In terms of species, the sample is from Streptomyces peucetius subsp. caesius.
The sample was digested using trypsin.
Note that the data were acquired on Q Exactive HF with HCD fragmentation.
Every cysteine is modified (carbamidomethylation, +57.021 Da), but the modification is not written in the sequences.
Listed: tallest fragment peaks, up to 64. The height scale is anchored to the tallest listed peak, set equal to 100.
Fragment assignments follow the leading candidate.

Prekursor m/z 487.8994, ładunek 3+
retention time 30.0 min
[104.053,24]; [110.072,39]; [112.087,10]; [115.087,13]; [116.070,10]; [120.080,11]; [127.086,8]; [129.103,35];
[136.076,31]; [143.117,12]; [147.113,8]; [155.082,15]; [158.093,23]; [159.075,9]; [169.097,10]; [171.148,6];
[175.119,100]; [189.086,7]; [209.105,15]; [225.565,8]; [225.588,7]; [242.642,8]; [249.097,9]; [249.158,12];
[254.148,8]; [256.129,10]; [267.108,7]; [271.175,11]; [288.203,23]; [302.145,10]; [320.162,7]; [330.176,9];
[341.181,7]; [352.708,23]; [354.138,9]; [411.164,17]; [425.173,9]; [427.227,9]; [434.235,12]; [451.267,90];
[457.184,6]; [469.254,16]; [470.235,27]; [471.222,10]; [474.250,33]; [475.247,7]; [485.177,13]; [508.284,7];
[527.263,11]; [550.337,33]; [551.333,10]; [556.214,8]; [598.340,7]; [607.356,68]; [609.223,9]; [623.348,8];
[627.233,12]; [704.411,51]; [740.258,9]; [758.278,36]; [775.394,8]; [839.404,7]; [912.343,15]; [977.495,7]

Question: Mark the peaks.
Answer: y1 (175.119), y2 (288.203), y3 (451.267), y4 (550.337), y5 (607.356), y6 (704.411), y6++ (352.708), y9 (977.495), b4 (485.177), b5 (556.214), b7 (758.278), b9 (912.343), y1-NH3 (158.093), y2-NH3 (271.175), y3-NH3 (434.235), b7-H2O (740.258), a4 (457.184), internal-PG-CO (127.086), internal-PG (155.082), internal-AS (159.075), internal-HA (209.105), internal-EH-H2O (249.097), internal-PGV (254.148), internal-EH (267.108), internal-GVY (320.162), internal-SEH (354.138), internal-HASD (411.164), Imm-M (104.053), Imm-H (110.072), Imm-R-NH3 (112.087), Imm-Y (136.076)

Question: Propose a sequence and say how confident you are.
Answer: MSEHASDPGVYIR
Probability: 0.99

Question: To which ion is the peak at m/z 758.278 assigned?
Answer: The peak at m/z 758.278 is assigned to b7, which represents the first 7 residues (MSEHASD), charge 1+.